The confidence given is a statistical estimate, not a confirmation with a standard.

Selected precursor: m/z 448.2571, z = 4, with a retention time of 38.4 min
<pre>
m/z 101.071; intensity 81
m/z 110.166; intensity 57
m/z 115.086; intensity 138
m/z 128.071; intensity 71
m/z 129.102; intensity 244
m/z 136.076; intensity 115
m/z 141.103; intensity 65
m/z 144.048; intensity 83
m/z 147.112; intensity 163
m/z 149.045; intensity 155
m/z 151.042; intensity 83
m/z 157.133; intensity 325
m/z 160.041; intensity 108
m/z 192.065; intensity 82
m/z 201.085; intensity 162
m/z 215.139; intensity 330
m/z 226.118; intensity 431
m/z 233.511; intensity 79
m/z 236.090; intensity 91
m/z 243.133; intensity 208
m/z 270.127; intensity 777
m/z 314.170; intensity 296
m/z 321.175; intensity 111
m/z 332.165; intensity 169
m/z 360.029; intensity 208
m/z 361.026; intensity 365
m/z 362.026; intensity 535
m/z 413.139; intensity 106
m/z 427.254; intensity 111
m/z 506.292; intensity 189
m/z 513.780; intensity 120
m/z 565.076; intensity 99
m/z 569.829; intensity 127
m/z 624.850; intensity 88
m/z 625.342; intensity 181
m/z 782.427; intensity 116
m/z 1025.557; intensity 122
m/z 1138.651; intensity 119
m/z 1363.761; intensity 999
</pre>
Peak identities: y1 +K at 147.112, y3 +SS at 321.175, y4 +K[+57.0215] at 506.292, y8 at 1025.557, y9 +I at 1138.651, y9²⁺ at 569.829, y11 +PQ at 1363.761, b2 +IE at 243.133, b3 +A at 314.170, b4 +I at 427.254, y1-H2O at 129.102, y10-H2O²⁺ at 624.850, y10-NH3²⁺ at 625.342, a2 at 215.139, EA internal at 201.085, PQ internal at 226.118, imm(Q) at 101.071, imm(Y) at 136.076
First choice: IEAIPQIDKYLK[+57.0215]SSK
Probability: 75%
Could also be: none
Precursor neutral mass: 1788.999 Da

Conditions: Conditions of this sample: material: glutathione S-transferase protein. Digested with trypsin. Frag. method: HCD.